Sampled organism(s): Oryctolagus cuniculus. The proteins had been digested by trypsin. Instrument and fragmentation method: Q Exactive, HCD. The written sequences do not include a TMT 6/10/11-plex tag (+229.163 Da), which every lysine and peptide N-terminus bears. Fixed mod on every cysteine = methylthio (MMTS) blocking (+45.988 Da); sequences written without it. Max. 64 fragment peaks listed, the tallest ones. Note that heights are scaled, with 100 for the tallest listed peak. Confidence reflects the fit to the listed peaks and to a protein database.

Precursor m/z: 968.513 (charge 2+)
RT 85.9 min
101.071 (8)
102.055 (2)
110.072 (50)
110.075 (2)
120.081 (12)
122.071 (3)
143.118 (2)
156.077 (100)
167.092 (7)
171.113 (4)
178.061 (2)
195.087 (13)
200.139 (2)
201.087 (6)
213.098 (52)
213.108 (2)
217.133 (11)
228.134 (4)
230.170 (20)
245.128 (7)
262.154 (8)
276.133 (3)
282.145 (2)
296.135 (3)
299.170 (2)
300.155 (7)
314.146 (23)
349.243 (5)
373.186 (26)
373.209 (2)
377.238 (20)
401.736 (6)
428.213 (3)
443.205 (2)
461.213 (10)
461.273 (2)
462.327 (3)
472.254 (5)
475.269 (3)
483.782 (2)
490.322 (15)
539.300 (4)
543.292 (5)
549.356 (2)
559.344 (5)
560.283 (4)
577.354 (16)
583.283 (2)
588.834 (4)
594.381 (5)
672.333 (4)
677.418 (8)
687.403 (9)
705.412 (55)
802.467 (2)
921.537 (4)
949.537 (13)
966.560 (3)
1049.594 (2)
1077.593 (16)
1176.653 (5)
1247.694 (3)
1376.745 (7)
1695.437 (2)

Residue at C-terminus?
The residue is histidine (H).

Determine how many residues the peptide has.
It has 15 residues.

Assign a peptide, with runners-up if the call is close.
{"FLSQPFQVAEVFTGH": 0.99}

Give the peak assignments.
156.077 -> y1, 705.412 -> b4, 213.098 -> y2, 110.072 -> imm(H), 373.186 -> int QPF, 314.146 -> y3, 230.170 -> whole tag, 377.238 -> b1, 577.354 -> b3, 1077.593 -> b7, 490.322 -> b2, 195.087 -> y2-H2O, 949.537 -> b6, 120.081 -> imm(F), 217.133 -> int PF-CO, 461.213 -> y4, 687.403 -> b4-H2O, 101.071 -> imm(Q), 677.418 -> a4, 1376.745 -> b10, 245.128 -> int PF, 300.155 -> int VAE, 201.087 -> int AE, 349.243 -> a1, 1176.653 -> b8, 559.344 -> b3-H2O, 543.292 -> int PFQVA, 472.254 -> int PFQV, 672.333 -> int PFQVAE, 171.113 -> int VA, 921.537 -> a6, 228.134 -> int QV, 560.283 -> y5, 462.327 -> a2, 296.135 -> y3-H2O, 1247.694 -> b9, 276.133 -> int FQ, 428.213 -> int QVAE, 143.118 -> int VA-CO, 443.205 -> y4-H2O, 1049.594 -> a7, 299.170 -> int QVA, 282.145 -> int VAE-H2O, 200.139 -> int QV-CO, 802.467 -> b5, 549.356 -> a3, 102.055 -> imm(E)

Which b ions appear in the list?
b1, b2, b3, b4, b5, b6, b7, b8, b9 and b10.

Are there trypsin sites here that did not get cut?
None present.

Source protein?
ATP synthase subunit beta (ATP5F1B, G1SQA8), residues 463 to 477; it is shared, with other genes numbering 1.